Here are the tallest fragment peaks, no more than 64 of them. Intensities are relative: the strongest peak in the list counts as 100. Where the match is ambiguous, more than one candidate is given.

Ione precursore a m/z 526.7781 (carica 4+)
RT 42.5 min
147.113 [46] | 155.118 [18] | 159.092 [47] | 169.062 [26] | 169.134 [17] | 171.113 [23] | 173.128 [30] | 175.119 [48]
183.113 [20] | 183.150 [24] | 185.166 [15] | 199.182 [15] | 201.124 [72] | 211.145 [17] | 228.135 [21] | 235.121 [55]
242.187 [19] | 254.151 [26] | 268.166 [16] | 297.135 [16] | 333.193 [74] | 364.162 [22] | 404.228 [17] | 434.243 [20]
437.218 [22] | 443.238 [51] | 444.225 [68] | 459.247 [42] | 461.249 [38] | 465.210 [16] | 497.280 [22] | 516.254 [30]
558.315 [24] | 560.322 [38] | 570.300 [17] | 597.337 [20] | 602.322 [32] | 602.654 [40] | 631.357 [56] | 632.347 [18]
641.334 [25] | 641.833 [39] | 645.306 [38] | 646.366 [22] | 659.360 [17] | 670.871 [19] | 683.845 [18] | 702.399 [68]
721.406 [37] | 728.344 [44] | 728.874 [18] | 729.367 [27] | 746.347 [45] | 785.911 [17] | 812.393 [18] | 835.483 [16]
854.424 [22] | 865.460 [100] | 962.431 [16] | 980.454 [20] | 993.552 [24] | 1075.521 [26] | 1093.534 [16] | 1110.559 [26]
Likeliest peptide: EGLPHETFSLKYAAVQWK
How sure: very strong, 99%
Modified residues: none | Molecular formula: C99H146N24O27 | Monoisotopic mass: 2103.0789 Da | Cleavages seen: 13 of 17 | Source protein: Type VI secretion system tube protein Hcp (hcp, A0A106IEA9) | Location: 121-138 | Observed mass: 2103.083 Da | Residues whose order the peaks leave open: E1-L3, P4-H5, S9-L10
Matched peaks: y1 = 147.11; y2 = 333.19; y3 = 461.25; y4 = 560.32; y5 = 631.36; y6 = 702.40; y7 = 865.46; y8 = 993.55; y8^2 = 497.28; y10^2 = 597.34; y11^2 = 670.87; y12^2 = 721.41; y13^2 = 785.91; y15^3 = 602.32; y3-18 = 443.24; y3-17 = 444.23; b2-18 = 169.06; b5-18 = 516.25; b6-18 = 645.31; b7-18 = 746.35; b9-18 = 980.45; b10-18 = 1093.53; internal GL = 171.11; internal SL-28 = 173.13; internal SL-18 = 183.11; internal LP-28 = 183.15; internal SL = 201.12; internal LP = 211.15; internal VQ = 228.14; internal PH = 235.12; internal LK = 242.19; internal GLP = 268.17; internal PHE = 364.16; internal KYAA = 434.24; internal PHET = 465.21; W immonium = 159.09; y15^3 13C = 602.65

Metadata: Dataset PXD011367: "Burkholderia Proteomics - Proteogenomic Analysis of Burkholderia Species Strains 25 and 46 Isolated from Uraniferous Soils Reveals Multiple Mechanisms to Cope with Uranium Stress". Organism of origin: Burkholderia sp. H5.7(2011). Two Burkholderia strains isolated from uranium-contaminated soil were grown in microcosms with or without uranyl nitrate to study how they cope with uranium stress. Cell proteomes from treated and untreated cultures at day 1, the time of maximum uranium depletion, were compared by label-free shotgun proteomics alongside genome sequencing. The proteins underwent trypsin digestion. Instrument: Q Exactive.